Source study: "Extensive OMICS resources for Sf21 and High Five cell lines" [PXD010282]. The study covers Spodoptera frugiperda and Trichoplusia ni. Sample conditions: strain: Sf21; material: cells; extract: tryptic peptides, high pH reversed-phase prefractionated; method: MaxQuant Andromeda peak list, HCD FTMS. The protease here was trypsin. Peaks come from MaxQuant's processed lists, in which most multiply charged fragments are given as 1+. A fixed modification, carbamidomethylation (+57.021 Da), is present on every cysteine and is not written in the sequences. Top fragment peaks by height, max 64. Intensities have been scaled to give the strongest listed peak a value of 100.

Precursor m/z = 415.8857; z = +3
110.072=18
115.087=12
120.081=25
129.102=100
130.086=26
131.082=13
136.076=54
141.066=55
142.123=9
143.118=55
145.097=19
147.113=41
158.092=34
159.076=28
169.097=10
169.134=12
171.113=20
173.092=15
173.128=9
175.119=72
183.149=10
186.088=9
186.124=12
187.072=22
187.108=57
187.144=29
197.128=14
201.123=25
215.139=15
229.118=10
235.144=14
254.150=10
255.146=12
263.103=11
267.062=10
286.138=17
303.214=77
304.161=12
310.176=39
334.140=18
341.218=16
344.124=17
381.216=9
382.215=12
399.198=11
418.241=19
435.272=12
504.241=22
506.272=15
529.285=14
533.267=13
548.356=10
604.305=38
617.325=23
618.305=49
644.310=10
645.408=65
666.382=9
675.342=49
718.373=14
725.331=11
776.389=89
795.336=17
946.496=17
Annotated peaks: y1 +R 175.119, y2 +K 303.214, y3 +D 418.241, y4 +D 533.267, y5 +A 604.305, y6 +A 675.342, y7 +T 776.389, y9 +GI 946.496, b2 +AD 187.072, y1-NH3 158.092, a2 159.076, DLG internal 286.138
Sequence: ADLGITAADDKR (0.99)
Elemental formula: C51H88N16O20
Matched intensity: 29%
Bond coverage: 9 of 11
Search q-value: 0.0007
Measured neutral mass: 1244.635 Da
Order not shown by the fragments: A1-D2, G4-I5